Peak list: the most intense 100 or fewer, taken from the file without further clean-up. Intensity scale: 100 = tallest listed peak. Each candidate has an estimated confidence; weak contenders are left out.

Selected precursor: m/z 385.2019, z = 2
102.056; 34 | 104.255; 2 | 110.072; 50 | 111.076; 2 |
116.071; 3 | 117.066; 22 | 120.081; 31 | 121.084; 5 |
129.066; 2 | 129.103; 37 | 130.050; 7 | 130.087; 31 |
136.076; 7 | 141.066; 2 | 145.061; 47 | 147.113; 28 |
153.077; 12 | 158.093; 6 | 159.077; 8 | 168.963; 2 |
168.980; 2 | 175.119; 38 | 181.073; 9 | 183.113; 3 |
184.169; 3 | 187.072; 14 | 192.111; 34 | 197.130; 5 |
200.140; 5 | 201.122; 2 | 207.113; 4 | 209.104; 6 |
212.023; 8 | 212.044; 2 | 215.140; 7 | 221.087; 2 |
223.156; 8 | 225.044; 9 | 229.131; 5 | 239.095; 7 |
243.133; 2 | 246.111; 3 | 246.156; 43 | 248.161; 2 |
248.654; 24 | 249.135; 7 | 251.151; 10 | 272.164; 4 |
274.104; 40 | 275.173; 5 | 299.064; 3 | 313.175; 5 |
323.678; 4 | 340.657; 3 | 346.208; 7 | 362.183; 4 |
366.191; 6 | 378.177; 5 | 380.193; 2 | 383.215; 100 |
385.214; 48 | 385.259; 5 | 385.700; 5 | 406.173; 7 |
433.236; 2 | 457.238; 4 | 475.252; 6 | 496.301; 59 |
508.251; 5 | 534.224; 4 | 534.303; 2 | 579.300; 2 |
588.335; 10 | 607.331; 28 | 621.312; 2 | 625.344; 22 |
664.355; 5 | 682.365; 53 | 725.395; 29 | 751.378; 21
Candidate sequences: {"SGEIHAR": "very high"}
Elemental formula: C31H52N12O11
Calculated monoisotopic mass: 768.3879 Da
Share of listed intensity explained: 59%
Specificity: one end was not made by the enzyme
Order not fixed by the main ion series: none
Interpreted peaks:
- y1, 175.12
- y2, 246.16
- y3, 383.22
- y4, 496.30
- y4++, 248.65
- y5, 625.34
- y5++, 313.18
- y6, 682.37
- b2, 145.06
- b3, 274.10
- y1-NH3, 158.09
- y2-NH3, 229.13
- y3-NH3, 366.19
- y5-H2O, 607.33
- y6-H2O, 664.36
- a2, 117.07
- a3, 246.11
- internal GE-CO, 159.08
- internal GE, 187.07
- internal HA, 209.10
- internal EI-CO, 215.14
- internal IH-CO, 223.16
- internal EI, 243.13
- internal IH, 251.15
- internal EIH-H2O, 362.18
- internal EIH, 380.19
- E immonium, 102.06
- H immonium, 110.07
- H immonium iso1, 111.08

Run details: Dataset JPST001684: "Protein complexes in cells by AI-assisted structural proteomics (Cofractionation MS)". Sample: Bacillus subtilis subsp. subtilis str. 168. The sample: strain: 168. Peptides were generated by digestion with trypsin. What were the spectra measured on? Q Exactive.